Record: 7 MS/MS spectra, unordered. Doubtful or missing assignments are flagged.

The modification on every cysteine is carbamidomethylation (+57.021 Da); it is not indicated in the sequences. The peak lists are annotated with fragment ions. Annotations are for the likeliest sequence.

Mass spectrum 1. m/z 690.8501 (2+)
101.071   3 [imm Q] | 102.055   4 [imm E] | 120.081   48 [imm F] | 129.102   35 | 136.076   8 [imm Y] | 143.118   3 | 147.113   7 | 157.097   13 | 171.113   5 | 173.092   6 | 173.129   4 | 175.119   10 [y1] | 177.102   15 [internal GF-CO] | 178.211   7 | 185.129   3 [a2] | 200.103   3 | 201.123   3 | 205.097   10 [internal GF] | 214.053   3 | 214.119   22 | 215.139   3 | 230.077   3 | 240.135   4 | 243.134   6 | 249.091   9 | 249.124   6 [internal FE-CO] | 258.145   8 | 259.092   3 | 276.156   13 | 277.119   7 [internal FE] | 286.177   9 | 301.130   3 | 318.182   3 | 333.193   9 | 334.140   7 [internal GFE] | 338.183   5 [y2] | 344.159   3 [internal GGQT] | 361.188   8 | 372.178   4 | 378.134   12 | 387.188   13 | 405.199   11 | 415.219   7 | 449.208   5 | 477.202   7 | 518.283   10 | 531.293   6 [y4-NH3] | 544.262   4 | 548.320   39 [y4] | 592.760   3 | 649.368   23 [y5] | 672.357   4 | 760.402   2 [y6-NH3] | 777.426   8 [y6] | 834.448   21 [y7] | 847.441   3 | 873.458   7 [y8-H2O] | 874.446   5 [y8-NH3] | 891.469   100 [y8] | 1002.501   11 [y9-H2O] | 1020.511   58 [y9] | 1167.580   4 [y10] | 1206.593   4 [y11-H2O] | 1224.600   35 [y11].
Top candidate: [+42.0106]-LGFEGGQTPLYR as its M+1 isotope (prob. 99%)

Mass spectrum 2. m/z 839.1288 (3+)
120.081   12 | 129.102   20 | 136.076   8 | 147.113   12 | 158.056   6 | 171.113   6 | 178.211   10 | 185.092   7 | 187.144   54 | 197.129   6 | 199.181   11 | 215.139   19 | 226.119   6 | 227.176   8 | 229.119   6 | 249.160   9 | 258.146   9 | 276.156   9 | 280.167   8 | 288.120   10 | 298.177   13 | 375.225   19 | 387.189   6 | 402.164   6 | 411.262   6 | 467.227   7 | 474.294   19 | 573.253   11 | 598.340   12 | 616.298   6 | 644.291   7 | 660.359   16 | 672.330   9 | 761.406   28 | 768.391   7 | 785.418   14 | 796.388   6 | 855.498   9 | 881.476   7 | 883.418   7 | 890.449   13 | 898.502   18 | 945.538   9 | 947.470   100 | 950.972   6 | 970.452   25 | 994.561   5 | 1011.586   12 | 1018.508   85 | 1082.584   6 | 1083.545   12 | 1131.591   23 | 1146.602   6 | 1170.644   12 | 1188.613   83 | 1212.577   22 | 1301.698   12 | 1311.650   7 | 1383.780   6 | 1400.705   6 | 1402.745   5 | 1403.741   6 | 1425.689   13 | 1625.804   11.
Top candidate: unassigned

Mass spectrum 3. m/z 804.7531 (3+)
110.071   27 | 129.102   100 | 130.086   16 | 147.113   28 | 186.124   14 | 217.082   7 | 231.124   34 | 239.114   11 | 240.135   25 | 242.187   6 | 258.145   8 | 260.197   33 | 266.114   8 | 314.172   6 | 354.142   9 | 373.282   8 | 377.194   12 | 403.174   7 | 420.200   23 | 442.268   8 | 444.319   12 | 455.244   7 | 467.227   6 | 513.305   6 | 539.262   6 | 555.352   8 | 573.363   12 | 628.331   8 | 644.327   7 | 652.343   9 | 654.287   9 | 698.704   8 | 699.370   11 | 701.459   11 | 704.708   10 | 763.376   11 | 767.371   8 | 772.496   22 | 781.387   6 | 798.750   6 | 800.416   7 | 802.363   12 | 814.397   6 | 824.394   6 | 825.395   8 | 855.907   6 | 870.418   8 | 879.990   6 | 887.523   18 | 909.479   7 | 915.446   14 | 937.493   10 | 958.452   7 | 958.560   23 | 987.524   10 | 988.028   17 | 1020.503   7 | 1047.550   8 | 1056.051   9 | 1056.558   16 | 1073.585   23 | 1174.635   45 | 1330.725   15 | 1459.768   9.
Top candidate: no confident match

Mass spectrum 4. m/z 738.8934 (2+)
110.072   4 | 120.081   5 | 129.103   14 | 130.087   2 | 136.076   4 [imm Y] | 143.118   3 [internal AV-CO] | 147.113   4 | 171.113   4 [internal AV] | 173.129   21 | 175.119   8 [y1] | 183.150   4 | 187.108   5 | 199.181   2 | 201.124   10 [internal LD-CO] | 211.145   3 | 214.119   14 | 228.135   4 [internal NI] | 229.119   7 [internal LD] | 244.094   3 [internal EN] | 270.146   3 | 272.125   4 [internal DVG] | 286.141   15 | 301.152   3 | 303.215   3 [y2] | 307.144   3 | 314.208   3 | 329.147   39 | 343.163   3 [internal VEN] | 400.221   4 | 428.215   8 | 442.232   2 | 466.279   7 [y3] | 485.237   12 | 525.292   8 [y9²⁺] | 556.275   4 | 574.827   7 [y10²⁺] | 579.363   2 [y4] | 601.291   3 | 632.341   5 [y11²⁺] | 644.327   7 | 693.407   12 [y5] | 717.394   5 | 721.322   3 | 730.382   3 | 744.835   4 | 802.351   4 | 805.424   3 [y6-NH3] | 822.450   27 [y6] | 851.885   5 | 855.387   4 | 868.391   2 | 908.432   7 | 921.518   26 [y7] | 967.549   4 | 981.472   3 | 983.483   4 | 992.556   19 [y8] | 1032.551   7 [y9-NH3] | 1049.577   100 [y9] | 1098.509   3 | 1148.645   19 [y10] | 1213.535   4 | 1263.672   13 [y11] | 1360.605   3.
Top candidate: [+42.0106]-GLDVGAVENIYKR as its M+1 isotope (prob. 90%)

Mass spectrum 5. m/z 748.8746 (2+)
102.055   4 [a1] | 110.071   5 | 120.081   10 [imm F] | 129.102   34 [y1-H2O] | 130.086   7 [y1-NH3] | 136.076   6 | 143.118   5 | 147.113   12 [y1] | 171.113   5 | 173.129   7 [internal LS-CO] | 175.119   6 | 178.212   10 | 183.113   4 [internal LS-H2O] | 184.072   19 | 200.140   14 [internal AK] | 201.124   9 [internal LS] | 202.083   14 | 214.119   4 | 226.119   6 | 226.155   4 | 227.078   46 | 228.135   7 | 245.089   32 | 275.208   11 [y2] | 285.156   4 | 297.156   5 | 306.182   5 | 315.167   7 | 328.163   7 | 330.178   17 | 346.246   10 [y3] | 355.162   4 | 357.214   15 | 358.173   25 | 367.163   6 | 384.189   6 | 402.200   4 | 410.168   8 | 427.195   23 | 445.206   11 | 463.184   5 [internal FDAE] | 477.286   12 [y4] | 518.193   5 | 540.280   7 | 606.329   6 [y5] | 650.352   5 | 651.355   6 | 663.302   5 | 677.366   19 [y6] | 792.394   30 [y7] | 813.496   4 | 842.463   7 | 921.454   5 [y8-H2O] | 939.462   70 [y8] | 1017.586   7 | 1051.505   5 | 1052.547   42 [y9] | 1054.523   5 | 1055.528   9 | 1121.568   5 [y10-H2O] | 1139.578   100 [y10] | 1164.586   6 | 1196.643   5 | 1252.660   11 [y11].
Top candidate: [+42.0106]-SN[+0.9840]LSLFDAEMAKK (prob. 90%)

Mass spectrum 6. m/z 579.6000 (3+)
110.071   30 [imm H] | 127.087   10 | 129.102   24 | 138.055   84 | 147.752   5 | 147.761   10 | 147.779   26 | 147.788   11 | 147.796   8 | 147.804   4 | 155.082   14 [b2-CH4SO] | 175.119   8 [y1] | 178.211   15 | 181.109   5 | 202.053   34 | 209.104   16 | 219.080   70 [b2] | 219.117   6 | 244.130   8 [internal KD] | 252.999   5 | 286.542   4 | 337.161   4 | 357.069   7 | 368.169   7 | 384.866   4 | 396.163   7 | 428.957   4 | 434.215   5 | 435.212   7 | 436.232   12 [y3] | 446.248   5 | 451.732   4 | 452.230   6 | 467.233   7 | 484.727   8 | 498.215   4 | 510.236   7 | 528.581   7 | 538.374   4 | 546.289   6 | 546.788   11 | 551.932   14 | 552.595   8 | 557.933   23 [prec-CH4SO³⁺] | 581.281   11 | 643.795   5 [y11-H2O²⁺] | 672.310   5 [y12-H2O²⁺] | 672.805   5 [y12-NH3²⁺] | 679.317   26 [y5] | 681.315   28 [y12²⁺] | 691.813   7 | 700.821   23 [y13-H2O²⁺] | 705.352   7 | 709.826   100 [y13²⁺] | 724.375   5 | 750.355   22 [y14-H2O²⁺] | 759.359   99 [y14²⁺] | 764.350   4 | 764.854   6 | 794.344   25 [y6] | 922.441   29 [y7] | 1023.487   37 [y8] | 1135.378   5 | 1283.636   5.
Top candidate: AM[+15.9949]VGGSGHTKDNEFNR as its M+1 isotope (prob. 99%)

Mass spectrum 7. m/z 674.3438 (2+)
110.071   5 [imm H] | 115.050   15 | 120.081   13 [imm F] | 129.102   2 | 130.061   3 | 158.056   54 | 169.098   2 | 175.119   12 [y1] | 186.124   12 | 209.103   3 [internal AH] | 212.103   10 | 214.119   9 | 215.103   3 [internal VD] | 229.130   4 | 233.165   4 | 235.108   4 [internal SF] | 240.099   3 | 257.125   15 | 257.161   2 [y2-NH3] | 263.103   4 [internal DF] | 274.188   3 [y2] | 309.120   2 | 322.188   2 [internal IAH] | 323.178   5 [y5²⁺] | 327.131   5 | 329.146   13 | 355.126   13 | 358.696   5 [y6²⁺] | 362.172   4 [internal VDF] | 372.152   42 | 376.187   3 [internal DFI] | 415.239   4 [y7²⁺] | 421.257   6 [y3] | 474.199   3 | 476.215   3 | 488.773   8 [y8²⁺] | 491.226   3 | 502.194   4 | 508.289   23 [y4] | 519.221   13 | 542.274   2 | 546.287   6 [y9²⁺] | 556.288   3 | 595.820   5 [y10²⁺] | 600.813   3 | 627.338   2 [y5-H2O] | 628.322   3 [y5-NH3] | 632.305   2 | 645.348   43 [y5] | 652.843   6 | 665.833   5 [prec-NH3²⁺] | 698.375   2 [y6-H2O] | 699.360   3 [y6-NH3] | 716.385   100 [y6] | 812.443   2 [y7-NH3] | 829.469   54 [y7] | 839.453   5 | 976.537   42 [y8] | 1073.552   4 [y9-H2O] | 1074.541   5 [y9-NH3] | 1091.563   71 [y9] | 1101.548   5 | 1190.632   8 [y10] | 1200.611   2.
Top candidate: [+42.0106]-N[+0.9840]VDFIAHSFVR (prob. 90%)

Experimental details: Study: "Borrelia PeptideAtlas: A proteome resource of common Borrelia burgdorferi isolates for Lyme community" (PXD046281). The origin of the sample is Borreliella burgdorferi.